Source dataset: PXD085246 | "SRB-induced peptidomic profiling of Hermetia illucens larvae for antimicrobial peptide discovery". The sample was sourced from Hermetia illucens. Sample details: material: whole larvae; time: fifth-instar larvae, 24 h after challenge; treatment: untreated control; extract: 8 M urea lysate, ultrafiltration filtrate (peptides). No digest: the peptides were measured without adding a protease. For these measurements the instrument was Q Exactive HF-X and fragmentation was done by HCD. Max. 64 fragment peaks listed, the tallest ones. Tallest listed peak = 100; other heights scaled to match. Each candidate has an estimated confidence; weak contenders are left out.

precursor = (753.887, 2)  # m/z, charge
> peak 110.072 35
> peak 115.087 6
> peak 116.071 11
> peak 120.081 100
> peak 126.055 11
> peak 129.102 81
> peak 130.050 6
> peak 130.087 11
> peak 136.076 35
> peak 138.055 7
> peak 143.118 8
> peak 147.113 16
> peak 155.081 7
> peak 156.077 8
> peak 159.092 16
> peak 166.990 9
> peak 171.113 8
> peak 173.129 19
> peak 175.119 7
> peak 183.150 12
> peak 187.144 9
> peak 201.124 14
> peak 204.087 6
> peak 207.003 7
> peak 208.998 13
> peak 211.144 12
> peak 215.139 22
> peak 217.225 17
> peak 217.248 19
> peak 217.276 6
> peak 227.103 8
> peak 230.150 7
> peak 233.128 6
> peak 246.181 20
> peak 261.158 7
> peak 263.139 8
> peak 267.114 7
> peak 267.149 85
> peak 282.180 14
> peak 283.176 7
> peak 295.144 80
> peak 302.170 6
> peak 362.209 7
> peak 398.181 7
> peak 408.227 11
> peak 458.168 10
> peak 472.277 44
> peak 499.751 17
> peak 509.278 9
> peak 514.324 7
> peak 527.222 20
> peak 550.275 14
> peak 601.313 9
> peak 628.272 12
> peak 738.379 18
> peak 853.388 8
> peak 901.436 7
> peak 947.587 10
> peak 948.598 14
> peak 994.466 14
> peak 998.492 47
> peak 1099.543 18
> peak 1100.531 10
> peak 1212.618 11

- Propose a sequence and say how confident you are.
  FFITPYHEPEVK
How sure: 0.99

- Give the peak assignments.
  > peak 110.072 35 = immonium H
> peak 115.087 6 = unassigned
> peak 116.071 11 = unassigned
> peak 120.081 100 = immonium F
> peak 126.055 11 = unassigned
> peak 129.102 81 = y1-H2O
> peak 130.050 6 = unassigned
> peak 130.087 11 = y1-NH3
> peak 136.076 35 = immonium Y
> peak 138.055 7 = unassigned
> peak 143.118 8 = unassigned
> peak 147.113 16 = y1
> peak 155.081 7 = unassigned
> peak 156.077 8 = unassigned
> peak 159.092 16 = unassigned
> peak 166.990 9 = unassigned
> peak 171.113 8 = unassigned
> peak 173.129 19 = unassigned
> peak 175.119 7 = unassigned
> peak 183.150 12 = unassigned
> peak 187.144 9 = internal IT-CO
> peak 201.124 14 = unassigned
> peak 204.087 6 = unassigned
> peak 207.003 7 = unassigned
> peak 208.998 13 = unassigned
> peak 211.144 12 = unassigned
> peak 215.139 22 = internal IT
> peak 217.225 17 = unassigned
> peak 217.248 19 = unassigned
> peak 217.276 6 = unassigned
> peak 227.103 8 = internal EP
> peak 230.150 7 = unassigned
> peak 233.128 6 = unassigned
> peak 246.181 20 = y2
> peak 261.158 7 = internal FI
> peak 263.139 8 = unassigned
> peak 267.114 7 = unassigned
> peak 267.149 85 = a2
> peak 282.180 14 = unassigned
> peak 283.176 7 = unassigned
> peak 295.144 80 = b2
> peak 302.170 6 = unassigned
> peak 362.209 7 = internal FIT
> peak 398.181 7 = internal PYH
> peak 408.227 11 = b3
> peak 458.168 10 = unassigned
> peak 472.277 44 = y4
> peak 499.751 17 = y8++
> peak 509.278 9 = b4
> peak 514.324 7 = unassigned
> peak 527.222 20 = internal PYHE
> peak 550.275 14 = y9++
> peak 601.313 9 = y5
> peak 628.272 12 = unassigned
> peak 738.379 18 = y6
> peak 853.388 8 = unassigned
> peak 901.436 7 = y7
> peak 947.587 10 = unassigned
> peak 948.598 14 = unassigned
> peak 994.466 14 = unassigned
> peak 998.492 47 = y8
> peak 1099.543 18 = y9
> peak 1100.531 10 = unassigned
> peak 1212.618 11 = y10